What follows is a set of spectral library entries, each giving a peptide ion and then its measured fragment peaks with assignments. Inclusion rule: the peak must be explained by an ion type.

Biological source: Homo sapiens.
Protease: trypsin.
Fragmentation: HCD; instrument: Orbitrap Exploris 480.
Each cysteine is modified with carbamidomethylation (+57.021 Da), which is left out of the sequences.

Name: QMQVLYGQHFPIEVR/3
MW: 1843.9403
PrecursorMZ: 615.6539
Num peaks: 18
110.0713 321 imm. H
120.0805 171 imm. F
136.0751 527 imm. Y
175.1184 298 y1
274.1878 257 y2
371.1361 532 b3-NH3
470.2120 210 b4-NH3
541.7918 211 y9++
609.6475 484 precursor-H2O+++
613.3651 999 y5
623.3211 419 y10++
679.8549 356 y11++
680.3600 472 y11++ M+1
729.4024 170 y12++
760.4338 410 y6
793.4236 169 y13++
897.4985 169 y7
930.4514 194 b8-H2O
Posterior probability: 99%

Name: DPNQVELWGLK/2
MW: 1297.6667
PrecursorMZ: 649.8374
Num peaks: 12
129.1017 415 y1-H2O
147.1122 435 y1
159.0910 626 imm. W
185.0920 578 a2
213.0857 576 b2
317.2179 490 y3
503.2996 372 y4
592.3279 403 y10++
745.4234 895 y6
844.4937 902 y7
972.5558 556 y8
1086.5867 999 y9
Posterior probability: 99%